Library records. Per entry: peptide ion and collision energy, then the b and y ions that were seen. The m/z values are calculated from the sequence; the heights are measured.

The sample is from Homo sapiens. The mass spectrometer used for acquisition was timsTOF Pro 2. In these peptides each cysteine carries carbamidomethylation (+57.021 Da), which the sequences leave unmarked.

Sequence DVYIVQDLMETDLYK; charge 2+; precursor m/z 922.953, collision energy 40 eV
215.103, 34% b2
310.176, 18% y2
378.166, 100% b3
423.260, 11% y3
491.250, 63% b4
538.287, 25% y4
590.318, 46% b5
639.335, 16% y5
718.377, 16% b6
768.377, 22% y6
833.404, 28% b7
899.418, 32% y7
946.488, 25% b8
1012.502, 39% y8
1077.529, 3% b9
1127.529, 15% y9
1206.571, 16% b10
1255.588, 33% y10
1354.656, 29% y11
1467.740, 17% y12
1630.803, 10% y13

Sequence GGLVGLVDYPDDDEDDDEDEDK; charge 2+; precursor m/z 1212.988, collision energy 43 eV
327.203, 34% b4
384.224, 48% b5
497.308, 100% b6
596.377, 47% b7
635.252, 52% y5
711.404, 37% b8
750.279, 30% y6
874.467, 44% b9
1551.509, 20% y13

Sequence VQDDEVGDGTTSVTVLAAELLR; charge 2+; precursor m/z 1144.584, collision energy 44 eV
228.134, 18% b2
288.203, 14% y2
343.161, 12% b3
401.287, 21% y3
458.188, 18% b4
530.330, 28% y4
587.231, 50% b5
601.367, 73% y5
672.404, 35% y6
686.299, 100% b6
743.321, 21% b7
785.488, 39% y7
858.348, 28% b8
884.556, 22% y8
915.369, 17% b9
985.604, 33% y9
1016.417, 20% b10
1084.672, 14% y10
1117.464, 15% b11
1171.704, 13% y11
1204.496, 15% b12
1272.752, 13% y12
1303.565, 26% b13
1373.800, 7% y13
1404.613, 9% b14
1430.821, 9% y14
1503.681, 12% b15
1545.848, 15% y15
1602.870, 13% y16
1616.765, 3% b16
1687.802, 12% b17

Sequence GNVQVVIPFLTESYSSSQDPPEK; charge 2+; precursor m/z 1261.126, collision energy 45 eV
271.140, 10% b3
373.208, 26% y3
399.199, 15% b4
470.261, 47% y4
498.267, 34% b5
585.288, 24% y5
597.336, 68% b6
710.420, 100% b7
713.346, 15% y6
800.378, 12% y7
807.472, 13% b8
887.411, 12% y8
954.541, 10% b9
974.443, 13% y9
1067.625, 6% b10
1137.506, 17% y10
1168.672, 11% b11
1224.538, 14% y11
1297.715, 6% b12
1353.580, 3% y12
1384.747, 5% b13
1454.628, 19% y13
1547.810, 12% b14
1567.712, 5% y14